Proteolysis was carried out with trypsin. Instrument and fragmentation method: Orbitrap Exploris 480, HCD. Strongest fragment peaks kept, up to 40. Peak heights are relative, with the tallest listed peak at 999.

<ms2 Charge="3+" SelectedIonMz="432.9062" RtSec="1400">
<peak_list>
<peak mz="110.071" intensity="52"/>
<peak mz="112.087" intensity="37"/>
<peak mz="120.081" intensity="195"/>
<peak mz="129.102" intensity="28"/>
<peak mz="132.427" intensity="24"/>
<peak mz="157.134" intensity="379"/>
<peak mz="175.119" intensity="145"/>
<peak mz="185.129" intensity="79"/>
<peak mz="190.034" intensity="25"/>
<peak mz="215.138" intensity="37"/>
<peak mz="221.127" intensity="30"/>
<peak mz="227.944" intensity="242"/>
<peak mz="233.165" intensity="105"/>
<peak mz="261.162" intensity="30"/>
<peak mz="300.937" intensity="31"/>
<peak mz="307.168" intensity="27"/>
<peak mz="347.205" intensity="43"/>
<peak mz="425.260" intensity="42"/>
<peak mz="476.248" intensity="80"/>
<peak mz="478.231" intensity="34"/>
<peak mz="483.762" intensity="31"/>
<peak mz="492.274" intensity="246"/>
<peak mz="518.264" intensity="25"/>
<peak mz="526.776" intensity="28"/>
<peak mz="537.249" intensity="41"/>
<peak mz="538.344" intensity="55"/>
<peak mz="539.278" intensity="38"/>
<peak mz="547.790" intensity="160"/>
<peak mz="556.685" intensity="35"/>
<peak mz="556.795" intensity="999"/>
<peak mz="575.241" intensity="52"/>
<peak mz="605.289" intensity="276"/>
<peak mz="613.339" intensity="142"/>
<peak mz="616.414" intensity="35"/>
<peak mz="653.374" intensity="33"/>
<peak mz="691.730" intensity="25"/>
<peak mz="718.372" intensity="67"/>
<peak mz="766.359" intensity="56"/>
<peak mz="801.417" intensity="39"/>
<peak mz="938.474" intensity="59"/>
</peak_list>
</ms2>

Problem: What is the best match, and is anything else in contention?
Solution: AIESSRDLLHR (almost certain, 99%)

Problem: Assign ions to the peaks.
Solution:
ion	m/z
y1	175.119
y3	425.260
y4	538.344
y5	653.374
y8²⁺	492.274
y9²⁺	556.795
y10²⁺	613.339
b2	185.129
y4-NH3²⁺	261.162
y8-NH3²⁺	483.762
y9-H2O²⁺	547.790
a2	157.134
immonium H	110.071
immonium R-NH3	112.087

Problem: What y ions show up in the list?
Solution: y1, y3, y4, y5, y8, y9 and y10.

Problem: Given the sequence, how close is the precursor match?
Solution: Theoretical m/z = 432.9055, thus error = +1.7 ppm.

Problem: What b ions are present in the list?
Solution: b2.

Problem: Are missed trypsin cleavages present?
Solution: 1; cleavage was missed after R6.